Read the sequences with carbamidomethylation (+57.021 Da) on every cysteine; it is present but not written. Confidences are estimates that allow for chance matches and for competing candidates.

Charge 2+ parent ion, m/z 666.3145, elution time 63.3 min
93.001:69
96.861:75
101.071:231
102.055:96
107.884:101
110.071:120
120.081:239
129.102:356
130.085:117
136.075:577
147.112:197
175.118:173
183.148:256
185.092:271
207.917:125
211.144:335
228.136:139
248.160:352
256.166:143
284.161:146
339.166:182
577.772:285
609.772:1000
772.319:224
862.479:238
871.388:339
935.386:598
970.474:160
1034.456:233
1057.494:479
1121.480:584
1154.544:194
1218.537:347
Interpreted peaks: y10^2 at 609.772, y7 at 935.386, y9 at 1121.480, imm(Y) at 136.075, y1-18 at 129.102, y2 at 248.160, y10 at 1218.537, y7-64 at 871.388, b2 at 211.144, y10-64^2 at 577.772, internal-PS at 185.092, a2 at 183.148, imm(F) at 120.081, y8 at 1034.456, y6 at 772.319, y1 at 147.112, y10-64 at 1154.544, internal-PSV at 284.161, y1-17 at 130.085
Ranking:
1. IPSVYDM(ox)FDTK, probability 0.99
Modified residues: oxidation on M7
Chemical formula: C60H90N12O20S
Precursor error: +2.2 ppm
Bonds covered: 7 of 10
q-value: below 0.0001
Protein: Transmembrane protein (TGME49_299780, S8G1N9)
Order taken from the database: D6-D9

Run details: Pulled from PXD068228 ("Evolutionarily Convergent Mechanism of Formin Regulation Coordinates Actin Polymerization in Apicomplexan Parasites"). Source organism: Toxoplasma gondii ME49. Sample conditions: strain: ME49; extract: in-gel tryptic digest. The digesting enzyme was trypsin. The mass spectrometer used for acquisition was Orbitrap Eclipse.